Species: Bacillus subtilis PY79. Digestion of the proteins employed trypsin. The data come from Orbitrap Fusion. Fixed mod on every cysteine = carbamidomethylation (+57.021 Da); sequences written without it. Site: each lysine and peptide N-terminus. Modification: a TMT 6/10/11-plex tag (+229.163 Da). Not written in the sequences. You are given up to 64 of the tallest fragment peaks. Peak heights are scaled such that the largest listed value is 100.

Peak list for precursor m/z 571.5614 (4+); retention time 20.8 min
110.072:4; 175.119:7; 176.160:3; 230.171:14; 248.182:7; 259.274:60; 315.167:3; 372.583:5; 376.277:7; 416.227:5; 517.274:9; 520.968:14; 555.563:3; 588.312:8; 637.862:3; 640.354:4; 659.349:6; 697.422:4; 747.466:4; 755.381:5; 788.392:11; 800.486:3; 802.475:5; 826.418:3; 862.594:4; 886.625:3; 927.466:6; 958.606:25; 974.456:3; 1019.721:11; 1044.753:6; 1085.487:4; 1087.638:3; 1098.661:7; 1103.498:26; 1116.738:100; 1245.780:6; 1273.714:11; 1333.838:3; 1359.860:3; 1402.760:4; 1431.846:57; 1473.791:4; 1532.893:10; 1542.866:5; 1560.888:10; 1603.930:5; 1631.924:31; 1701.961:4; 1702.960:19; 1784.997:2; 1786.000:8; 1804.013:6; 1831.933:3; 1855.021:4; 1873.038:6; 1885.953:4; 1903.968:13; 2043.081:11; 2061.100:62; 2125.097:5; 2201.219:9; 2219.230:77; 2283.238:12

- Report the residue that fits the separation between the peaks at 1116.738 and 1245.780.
  They sit 129.042 apart, and that matches glutamate (E) (residue mass 129.043).

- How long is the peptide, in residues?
  Peptide length = 15 residues.

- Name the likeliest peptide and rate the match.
  GKKDEADEAATSAM[Oxidation]R
Match confidence: 99%

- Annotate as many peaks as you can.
  y1 = 175.119 | whole tag = 230.171 | y4-CH4SO = 416.227 | y5-CH4SO = 517.274 | b8^3+ = 520.968 | precursor-CH4SO^4+ = 555.563 | y6-CH4SO = 588.312 | y7-CH4SO = 659.349 | y8-CH4SO = 788.392 | y10-CH4SO = 974.456 | y11-CH4SO = 1103.498 | b4 = 1116.738 | b5 = 1245.780 | b7 = 1431.846 | a8 = 1532.893 | b8-H2O = 1542.866 | b8 = 1560.888 | a9 = 1603.930 | b9 = 1631.924 | b10 = 1702.960 | b11-H2O = 1786.000 | b11 = 1804.013 | b12-H2O = 1873.038 | precursor = 2283.238

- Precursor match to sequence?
  By calculation the m/z is 571.5609, which means an error of +0.9 ppm.

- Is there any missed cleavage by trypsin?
  No cut occurred after K2 and K3, so the count is 2.

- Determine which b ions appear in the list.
  b4, b5, b7, b8, b9, b10 and b11.

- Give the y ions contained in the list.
  y1.